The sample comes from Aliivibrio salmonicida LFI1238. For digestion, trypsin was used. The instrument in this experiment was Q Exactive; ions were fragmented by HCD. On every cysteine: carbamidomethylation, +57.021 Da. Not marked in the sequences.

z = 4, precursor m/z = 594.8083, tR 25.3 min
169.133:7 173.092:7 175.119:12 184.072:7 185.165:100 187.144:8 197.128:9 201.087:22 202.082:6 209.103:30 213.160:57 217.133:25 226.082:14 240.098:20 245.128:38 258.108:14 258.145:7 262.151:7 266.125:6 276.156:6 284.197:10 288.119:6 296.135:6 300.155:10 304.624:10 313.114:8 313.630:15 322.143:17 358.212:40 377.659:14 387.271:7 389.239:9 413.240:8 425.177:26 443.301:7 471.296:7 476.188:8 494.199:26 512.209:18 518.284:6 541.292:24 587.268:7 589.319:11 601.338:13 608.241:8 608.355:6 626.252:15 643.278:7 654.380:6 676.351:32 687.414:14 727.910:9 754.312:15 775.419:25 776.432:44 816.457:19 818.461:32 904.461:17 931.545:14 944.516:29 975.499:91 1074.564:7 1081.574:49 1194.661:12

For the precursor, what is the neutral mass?
2375.204 Da. Working: subtract the proton mass 1.00728 from the m/z, then multiply by 4.

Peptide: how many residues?
It has 21 residues.

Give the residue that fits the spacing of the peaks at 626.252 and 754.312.
Observed difference: 128.060. Matching residue: glutamine (Q). Residue mass: 128.059.

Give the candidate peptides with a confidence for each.
HASESNQAPFLIHQESNVIVR
Posterior probability: 0.99

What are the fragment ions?
175.12 -> y1, 209.10 -> b2, 288.12 -> internal ASE, 296.14 -> b3, 304.62 -> b6-H2O 2+, 313.63 -> b6 2+, 358.21 -> internal PFL, 377.66 -> b7 2+, 387.27 -> y3, 425.18 -> b4, 471.30 -> internal PFLI, 494.20 -> b5-H2O, 512.21 -> b5, 541.29 -> y9 2+, 589.32 -> y10-NH3 2+, 608.24 -> b6-H2O, 608.36 -> internal PFLIH, 626.25 -> b6, 654.38 -> y11 2+, 687.41 -> y6, 727.91 -> y12 2+, 754.31 -> b7, 776.43 -> y13 2+, 816.46 -> y7, 944.52 -> y8, 1081.57 -> y9, 1194.66 -> y10